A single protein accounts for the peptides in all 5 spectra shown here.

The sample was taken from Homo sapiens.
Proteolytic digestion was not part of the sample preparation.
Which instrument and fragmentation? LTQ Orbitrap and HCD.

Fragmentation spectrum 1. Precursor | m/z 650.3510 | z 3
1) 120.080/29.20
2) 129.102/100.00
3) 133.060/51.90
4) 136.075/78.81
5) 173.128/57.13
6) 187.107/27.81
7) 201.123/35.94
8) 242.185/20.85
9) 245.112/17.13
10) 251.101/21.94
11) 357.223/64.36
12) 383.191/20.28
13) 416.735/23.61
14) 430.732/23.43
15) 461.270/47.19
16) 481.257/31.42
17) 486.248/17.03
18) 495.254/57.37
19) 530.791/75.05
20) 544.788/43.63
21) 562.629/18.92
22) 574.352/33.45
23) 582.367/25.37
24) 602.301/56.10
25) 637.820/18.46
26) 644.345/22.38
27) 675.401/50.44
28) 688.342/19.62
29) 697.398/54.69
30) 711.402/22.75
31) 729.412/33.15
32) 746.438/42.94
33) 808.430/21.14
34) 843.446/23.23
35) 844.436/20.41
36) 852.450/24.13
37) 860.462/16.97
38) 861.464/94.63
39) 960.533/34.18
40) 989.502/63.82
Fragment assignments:
m/z 133.060: y1
m/z 136.075: Y immonium
m/z 173.128: a2
m/z 201.123: b2
m/z 242.185: int. LK
m/z 357.223: b3
m/z 430.732: b7++
m/z 461.270: y4
m/z 486.248: b8-H2O++
m/z 495.254: b8++
m/z 544.788: b9++
m/z 574.352: y5
m/z 582.367: b5
m/z 602.301: b10++
m/z 637.820: b11++
m/z 644.345: prec-H2O+++
m/z 675.401: y6
m/z 688.342: b12++
m/z 697.398: b6
m/z 729.412: y7-NH3
m/z 746.438: y7
m/z 844.436: y8-NH3
m/z 852.450: b15++
m/z 860.462: b7
m/z 861.464: y8
m/z 960.533: y9
m/z 989.502: b8
First choice: SLRPKDYEVDATLKSLN (confidence 0.99)

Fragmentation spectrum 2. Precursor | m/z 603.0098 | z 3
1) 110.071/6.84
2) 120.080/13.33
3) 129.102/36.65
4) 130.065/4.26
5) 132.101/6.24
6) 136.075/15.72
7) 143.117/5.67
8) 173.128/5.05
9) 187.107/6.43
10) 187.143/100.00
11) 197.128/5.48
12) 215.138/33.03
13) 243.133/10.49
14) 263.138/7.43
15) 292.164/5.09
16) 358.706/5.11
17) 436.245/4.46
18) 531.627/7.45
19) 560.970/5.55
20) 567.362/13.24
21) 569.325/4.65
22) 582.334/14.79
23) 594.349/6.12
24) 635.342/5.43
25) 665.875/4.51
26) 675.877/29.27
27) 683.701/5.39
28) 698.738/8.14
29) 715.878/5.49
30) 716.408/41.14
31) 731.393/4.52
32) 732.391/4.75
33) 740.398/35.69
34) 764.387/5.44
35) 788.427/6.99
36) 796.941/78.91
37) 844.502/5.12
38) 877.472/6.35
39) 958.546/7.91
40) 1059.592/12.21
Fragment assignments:
m/z 120.080: F immonium
m/z 136.075: Y immonium
m/z 187.143: a2
m/z 197.128: b2-H2O
m/z 215.138: b2
m/z 243.133: int. IE
m/z 263.138: y2
m/z 292.164: int. YK
m/z 358.706: y6++
m/z 531.627: y13+++
m/z 569.325: y14+++
m/z 594.349: y10++
m/z 675.877: y11++
m/z 716.408: y6
m/z 731.393: b6-NH3
m/z 740.398: y12++
m/z 788.427: y13-NH3++
m/z 796.941: y13++
m/z 844.502: y7
m/z 958.546: y8
m/z 1059.592: y9
First choice: TIIEYKTNKPSRLPF (confidence 0.99)

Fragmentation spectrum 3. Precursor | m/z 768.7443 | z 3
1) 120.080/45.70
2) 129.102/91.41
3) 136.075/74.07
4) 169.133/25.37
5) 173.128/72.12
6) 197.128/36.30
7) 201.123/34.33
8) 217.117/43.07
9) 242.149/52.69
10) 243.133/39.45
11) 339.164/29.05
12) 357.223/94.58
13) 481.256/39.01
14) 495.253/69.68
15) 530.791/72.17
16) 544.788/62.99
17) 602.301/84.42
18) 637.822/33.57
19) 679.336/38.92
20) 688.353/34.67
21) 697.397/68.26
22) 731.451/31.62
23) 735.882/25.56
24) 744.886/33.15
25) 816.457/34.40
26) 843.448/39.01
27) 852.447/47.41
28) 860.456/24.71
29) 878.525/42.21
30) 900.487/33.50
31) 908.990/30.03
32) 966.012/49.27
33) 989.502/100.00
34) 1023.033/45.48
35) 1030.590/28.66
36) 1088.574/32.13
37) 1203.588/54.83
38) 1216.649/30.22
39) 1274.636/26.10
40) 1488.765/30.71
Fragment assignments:
m/z 136.075: Y immonium
m/z 173.128: a2
m/z 201.123: b2
m/z 242.149: y2-H2O
m/z 243.133: y2-NH3
m/z 357.223: b3
m/z 495.253: b8++
m/z 544.788: b9++
m/z 602.301: b10++
m/z 637.822: b11++
m/z 679.336: b12-H2O++
m/z 688.353: y6
m/z 697.397: b6
m/z 735.882: b13-H2O++
m/z 744.886: b13++
m/z 816.457: y7
m/z 852.447: b15++
m/z 860.456: b7
m/z 908.990: b16++
m/z 966.012: b17++
m/z 989.502: b8
m/z 1023.033: b18++
m/z 1030.590: y9
m/z 1088.574: b9
m/z 1203.588: b10
m/z 1216.649: y11
m/z 1274.636: b11
m/z 1488.765: b13
First choice: SLRPKDYEVDATLKSLNNQI (confidence 0.99)

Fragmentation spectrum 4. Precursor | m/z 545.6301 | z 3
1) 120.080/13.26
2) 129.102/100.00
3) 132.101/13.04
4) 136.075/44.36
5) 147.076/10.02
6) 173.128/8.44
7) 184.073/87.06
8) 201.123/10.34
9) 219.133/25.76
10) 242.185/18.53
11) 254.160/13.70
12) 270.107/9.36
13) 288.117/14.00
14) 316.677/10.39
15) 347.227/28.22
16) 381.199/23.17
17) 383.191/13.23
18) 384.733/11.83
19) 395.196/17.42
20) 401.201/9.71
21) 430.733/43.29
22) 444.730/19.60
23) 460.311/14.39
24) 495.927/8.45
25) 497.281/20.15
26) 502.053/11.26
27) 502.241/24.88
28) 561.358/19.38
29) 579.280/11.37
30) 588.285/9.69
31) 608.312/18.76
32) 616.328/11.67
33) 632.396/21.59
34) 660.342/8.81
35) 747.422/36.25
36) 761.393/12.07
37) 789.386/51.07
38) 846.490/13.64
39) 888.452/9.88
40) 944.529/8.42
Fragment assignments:
m/z 132.101: y1
m/z 136.075: Y immonium
m/z 201.123: y2-H2O
m/z 219.133: y2
m/z 242.185: int. LK
m/z 254.160: b2
m/z 270.107: int. DAT-H2O
m/z 288.117: int. DAT
m/z 347.227: y3
m/z 395.196: b6++
m/z 401.201: int. DATL
m/z 444.730: b7++
m/z 460.311: y4
m/z 497.281: b4
m/z 502.241: b8++
m/z 561.358: y5
m/z 579.280: b10-H2O++
m/z 588.285: b10++
m/z 632.396: y6
m/z 660.342: b5
m/z 747.422: y7
m/z 761.393: a6
m/z 789.386: b6
m/z 846.490: y8
m/z 888.452: b7
First choice: RPKDYEVDATLKSL (confidence 0.99)

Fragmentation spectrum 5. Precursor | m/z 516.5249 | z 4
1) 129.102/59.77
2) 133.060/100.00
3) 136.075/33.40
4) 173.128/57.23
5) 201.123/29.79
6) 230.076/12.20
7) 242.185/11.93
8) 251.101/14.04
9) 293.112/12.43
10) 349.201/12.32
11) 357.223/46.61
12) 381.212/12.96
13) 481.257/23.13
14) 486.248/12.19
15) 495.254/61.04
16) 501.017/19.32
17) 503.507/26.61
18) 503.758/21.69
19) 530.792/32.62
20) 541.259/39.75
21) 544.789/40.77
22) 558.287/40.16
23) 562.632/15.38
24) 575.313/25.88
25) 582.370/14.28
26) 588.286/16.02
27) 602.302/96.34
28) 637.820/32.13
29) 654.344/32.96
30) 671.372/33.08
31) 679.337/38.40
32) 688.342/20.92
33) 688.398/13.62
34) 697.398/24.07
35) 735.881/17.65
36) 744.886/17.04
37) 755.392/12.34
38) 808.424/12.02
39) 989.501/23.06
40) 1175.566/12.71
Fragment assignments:
m/z 133.060: y1
m/z 136.075: Y immonium
m/z 173.128: a2
m/z 201.123: b2
m/z 230.076: y2-NH3
m/z 242.185: int. LK
m/z 293.112: int. YE
m/z 349.201: b6++
m/z 357.223: b3
m/z 486.248: b8-H2O++
m/z 495.254: b8++
m/z 544.789: b9++
m/z 558.287: y5-NH3
m/z 575.313: y5
m/z 582.370: b5
m/z 602.302: b10++
m/z 637.820: b11++
m/z 671.372: y6-NH3
m/z 679.337: b12-H2O++
m/z 688.342: b12++
m/z 688.398: y6
m/z 697.398: b6
m/z 735.881: b13-H2O++
m/z 744.886: b13++
m/z 989.501: b8
First choice: SLRPKDYEVDATLKSLNN (confidence 0.99)

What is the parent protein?
Collagen alpha-2(I) chain (COL1A2, P08123).

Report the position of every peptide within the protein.
SLRPKDYEVDATLKSLN (1127-1143), SLRPKDYEVDATLKSLNN (1127-1144), SLRPKDYEVDATLKSLNNQI (1127-1146), RPKDYEVDATLKSL (1129-1142), TIIEYKTNKPSRLPF (1327-1341).

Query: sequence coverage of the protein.
Of the 1366 residues in the protein, the peptides cover 35, or 3%.